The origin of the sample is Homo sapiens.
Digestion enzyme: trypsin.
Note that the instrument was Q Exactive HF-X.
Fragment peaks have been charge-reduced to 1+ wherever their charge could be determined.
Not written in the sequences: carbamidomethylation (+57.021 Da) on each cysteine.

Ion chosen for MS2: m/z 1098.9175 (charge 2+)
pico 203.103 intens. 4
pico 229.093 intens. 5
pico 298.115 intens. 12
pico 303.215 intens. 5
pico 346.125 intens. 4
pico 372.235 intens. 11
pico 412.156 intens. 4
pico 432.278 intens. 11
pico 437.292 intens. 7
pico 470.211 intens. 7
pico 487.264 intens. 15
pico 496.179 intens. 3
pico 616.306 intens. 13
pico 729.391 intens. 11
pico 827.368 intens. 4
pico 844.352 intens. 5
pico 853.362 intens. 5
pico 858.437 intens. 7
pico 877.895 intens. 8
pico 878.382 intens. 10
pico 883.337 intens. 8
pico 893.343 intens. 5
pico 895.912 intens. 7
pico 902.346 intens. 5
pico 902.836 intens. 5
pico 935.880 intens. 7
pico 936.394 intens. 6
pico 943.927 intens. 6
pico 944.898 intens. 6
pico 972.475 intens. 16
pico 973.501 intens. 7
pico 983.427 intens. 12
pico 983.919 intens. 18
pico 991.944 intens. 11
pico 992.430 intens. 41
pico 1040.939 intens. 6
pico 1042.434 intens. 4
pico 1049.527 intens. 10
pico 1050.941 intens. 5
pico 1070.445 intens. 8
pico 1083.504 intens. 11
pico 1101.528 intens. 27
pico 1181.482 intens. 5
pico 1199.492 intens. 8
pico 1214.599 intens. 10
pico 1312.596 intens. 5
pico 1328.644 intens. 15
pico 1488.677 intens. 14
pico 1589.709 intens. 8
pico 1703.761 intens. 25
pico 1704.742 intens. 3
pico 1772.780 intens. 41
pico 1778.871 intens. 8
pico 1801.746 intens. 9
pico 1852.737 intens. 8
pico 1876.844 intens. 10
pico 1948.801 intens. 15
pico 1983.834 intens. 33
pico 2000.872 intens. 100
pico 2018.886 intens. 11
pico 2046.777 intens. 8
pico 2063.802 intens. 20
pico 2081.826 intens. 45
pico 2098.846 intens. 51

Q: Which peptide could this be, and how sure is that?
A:
1) NNS(ph)NTCNIENELEDS(ph)RK: near certain

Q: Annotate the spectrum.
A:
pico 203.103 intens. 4 [unknown]
pico 229.093 intens. 5 [b2]
pico 298.115 intens. 12 [b3-H3PO4]
pico 303.215 intens. 5 [y2]
pico 346.125 intens. 4 [unknown]
pico 372.235 intens. 11 [y3-H3PO4]
pico 412.156 intens. 4 [b4-H3PO4]
pico 432.278 intens. 11 [unknown]
pico 437.292 intens. 7 [unknown]
pico 470.211 intens. 7 [y3]
pico 487.264 intens. 15 [y4-H3PO4]
pico 496.179 intens. 3 [unknown]
pico 616.306 intens. 13 [y5-H3PO4]
pico 729.391 intens. 11 [y6-H3PO4]
pico 827.368 intens. 4 [y6]
pico 844.352 intens. 5 [y13++]
pico 853.362 intens. 5 [unknown]
pico 858.437 intens. 7 [y7-H3PO4]
pico 877.895 intens. 8 [unknown]
pico 878.382 intens. 10 [unknown]
pico 883.337 intens. 8 [unknown]
pico 893.343 intens. 5 [unknown]
pico 895.912 intens. 7 [unknown]
pico 902.346 intens. 5 [unknown]
pico 902.836 intens. 5 [unknown]
pico 935.880 intens. 7 [y15-H3PO4++]
pico 936.394 intens. 6 [unknown]
pico 943.927 intens. 6 [unknown]
pico 944.898 intens. 6 [unknown]
pico 972.475 intens. 16 [y8-H3PO4]
pico 973.501 intens. 7 [unknown]
pico 983.427 intens. 12 [unknown]
pico 983.919 intens. 18 [unknown]
pico 991.944 intens. 11 [unknown]
pico 992.430 intens. 41 [unknown]
pico 1040.939 intens. 6 [unknown]
pico 1042.434 intens. 4 [unknown]
pico 1049.527 intens. 10 [unknown]
pico 1050.941 intens. 5 [unknown]
pico 1070.445 intens. 8 [y8]
pico 1083.504 intens. 11 [unknown]
pico 1101.528 intens. 27 [y9-H3PO4]
pico 1181.482 intens. 5 [y9-H2O]
pico 1199.492 intens. 8 [y9]
pico 1214.599 intens. 10 [y10-H3PO4]
pico 1312.596 intens. 5 [y10]
pico 1328.644 intens. 15 [y11-H3PO4]
pico 1488.677 intens. 14 [y12-H3PO4]
pico 1589.709 intens. 8 [y13-H3PO4]
pico 1703.761 intens. 25 [y14-H3PO4]
pico 1704.742 intens. 3 [unknown]
pico 1772.780 intens. 41 [unknown]
pico 1778.871 intens. 8 [unknown]
pico 1801.746 intens. 9 [y14]
pico 1852.737 intens. 8 [unknown]
pico 1876.844 intens. 10 [unknown]
pico 1948.801 intens. 15 [unknown]
pico 1983.834 intens. 33 [unknown]
pico 2000.872 intens. 100 [unknown]
pico 2018.886 intens. 11 [unknown]
pico 2046.777 intens. 8 [unknown]
pico 2063.802 intens. 20 [unknown]
pico 2081.826 intens. 45 [unknown]
pico 2098.846 intens. 51 [unknown]

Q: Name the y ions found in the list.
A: y2, y3, y6, y8, y9, y10, y13 and y14.

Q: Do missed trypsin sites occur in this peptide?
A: Cleavage was missed after R16, for a total of 1.

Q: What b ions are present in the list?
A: b2.